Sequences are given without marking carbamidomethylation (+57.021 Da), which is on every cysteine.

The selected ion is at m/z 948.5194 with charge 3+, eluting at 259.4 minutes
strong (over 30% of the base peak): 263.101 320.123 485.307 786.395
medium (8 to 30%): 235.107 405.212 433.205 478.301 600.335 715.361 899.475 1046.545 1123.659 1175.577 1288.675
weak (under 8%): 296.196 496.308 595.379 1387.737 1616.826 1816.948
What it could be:
1. DFGIPVVSIVSLTQVLEFLADDPQLK	0.99
Modifications: none; Monoisotopic mass: 2842.5368 Da; Precursor mass error: -0.2 ppm; Intensity explained: 96%; Cleavages seen: 14 of 25; Protein: Orotate phosphoribosyltransferase (pyrE, Q88C92); Residues: 173-198; Species: Pseudomonas putida; Residues the ladder does not order: D1-F2, P5-V10, S11-L12, T13-Q14, P23-K26
Peak labels: b3 320.123, y4 485.307, b2 263.101, y7 786.395, a2 235.107, a4 405.212, y9 1046.545, b4 433.205, y11 1288.675, y6 715.361, y8 899.475, y10 1175.577, y5 600.335, int. PVVSIV 595.379, int. PVV 296.196, y14 1616.826, y16 1816.948, int. PVVSI 496.308, y12 1387.737

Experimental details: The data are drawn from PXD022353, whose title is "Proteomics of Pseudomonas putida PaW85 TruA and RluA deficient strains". The sample under study is from Pseudomonas putida KT2440. Conditions of this sample: strain: PaW85 (KT2440 isogenic); material: whole cells; genotype: wild type; medium: M9 glucose + casamino acids; time: mid-log phase. Protease for the digest: trypsin. The experiment used LTQ Orbitrap XL as its mass spectrometer.